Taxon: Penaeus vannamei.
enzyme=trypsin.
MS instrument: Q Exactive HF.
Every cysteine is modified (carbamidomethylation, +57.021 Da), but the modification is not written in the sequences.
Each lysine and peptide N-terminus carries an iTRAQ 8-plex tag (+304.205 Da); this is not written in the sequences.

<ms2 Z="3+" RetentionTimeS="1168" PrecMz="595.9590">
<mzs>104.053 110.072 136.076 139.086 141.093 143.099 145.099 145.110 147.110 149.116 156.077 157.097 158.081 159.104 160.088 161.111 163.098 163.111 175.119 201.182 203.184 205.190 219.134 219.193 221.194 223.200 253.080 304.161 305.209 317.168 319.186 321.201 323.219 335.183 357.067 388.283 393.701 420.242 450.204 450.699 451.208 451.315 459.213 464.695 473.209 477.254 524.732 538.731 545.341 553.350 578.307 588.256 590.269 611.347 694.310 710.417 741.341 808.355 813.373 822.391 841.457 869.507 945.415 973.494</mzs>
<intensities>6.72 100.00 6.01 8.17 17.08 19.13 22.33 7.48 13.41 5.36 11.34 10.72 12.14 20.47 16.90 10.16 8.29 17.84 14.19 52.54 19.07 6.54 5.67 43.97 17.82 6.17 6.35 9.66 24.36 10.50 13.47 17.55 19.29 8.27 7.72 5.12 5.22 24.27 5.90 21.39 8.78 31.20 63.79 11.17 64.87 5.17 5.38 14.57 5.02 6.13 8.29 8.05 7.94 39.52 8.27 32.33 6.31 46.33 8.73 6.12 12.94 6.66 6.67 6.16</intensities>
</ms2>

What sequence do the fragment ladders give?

For precursor m/z 595.9590 and charge 3+: neutral mass 1784.855 Da.

The y-ion series, read from the C-terminus, with a start of 19.018 (water plus a proton):
y1 451.315: +432.297 = K(+304.21)
y2 611.347: +160.032 = C(+57.02)
y3 710.417: +99.070 = V
y4 841.457: +131.040 = M
Between the last y ion and the whole peptide (MH+): 944.41 = a gap, not read here

b fragments, read from the N-terminus, starting with one proton (1.007):
b1 420.242: +419.235 = D with the terminal +304.21
b2 477.254: +57.012 = G
b4 694.310: +217.056 = a mass that would fit C(+57.02) + G
b5 808.355: +114.045 = N
b6 945.415: +137.060 = H

These singly charged ions give only part of the sequence: DG[217.056 Da]NHMVCK.

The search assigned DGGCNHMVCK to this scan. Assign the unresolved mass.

217.056 Da is GC(+57.02), whose residues add up to 217.052.
Calculated mass 1784.858 Da; observed 1784.855 Da.

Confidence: high, 99%
Peak identities: {"451.315": "y1+", "611.347": "y2+", "710.417": "y3+", "841.457": "y4+", "420.242": "b1+", "477.254": "b2+", "694.310": "b4+", "808.355": "b5+", "945.415": "b6+", "473.209": "b6++", "538.731": "b7++", "464.695": "b6-NH3++", "104.053": "imm(M)", "110.072": "imm(H)"}